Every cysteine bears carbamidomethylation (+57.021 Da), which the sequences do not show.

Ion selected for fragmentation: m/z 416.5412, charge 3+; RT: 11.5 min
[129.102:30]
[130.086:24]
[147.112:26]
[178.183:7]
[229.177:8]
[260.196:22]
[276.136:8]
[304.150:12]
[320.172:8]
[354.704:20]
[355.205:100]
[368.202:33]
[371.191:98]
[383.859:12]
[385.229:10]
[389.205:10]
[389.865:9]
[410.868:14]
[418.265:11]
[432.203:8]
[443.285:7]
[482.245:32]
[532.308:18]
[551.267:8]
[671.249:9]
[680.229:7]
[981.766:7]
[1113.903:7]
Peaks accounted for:
ion	m/z
y1 +K	147.112
y2 +L	260.196
y4 +TG	418.265
y5 +N	532.308
b4	368.202
b5 +N	482.245
y1-H2O	129.102
y1-NH3	130.086
y8-NH3++	432.203
b6-H2O++	276.136
precursor-NH3+++	410.868
Peptide matches:
* RGPGNSM[Oxidation]NTGLK	98%
Explained intensity: 40% | Backbone bonds with an ion: 6 of 11 | Observed mass: 1246.602 Da | Cleavage: one end was not made by the enzyme | Order not shown by the fragments: R1-G4, S6-M7, T9-G10

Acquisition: The sample under study is from Nitrososphaera viennensis EN76. Sample conditions: strain: EN76; material: membrane protein complex (ammonia monooxygenase band); treatment: DSSO cross-linking; medium: freshwater medium with ammonium chloride and pyruvate, continuous culture; extract: DDM membrane extract, BN-PAGE band 7. The peptides come from proteins digested with trypsin. Acquisition details: instrument Q Exactive HF, fragmentation HCD.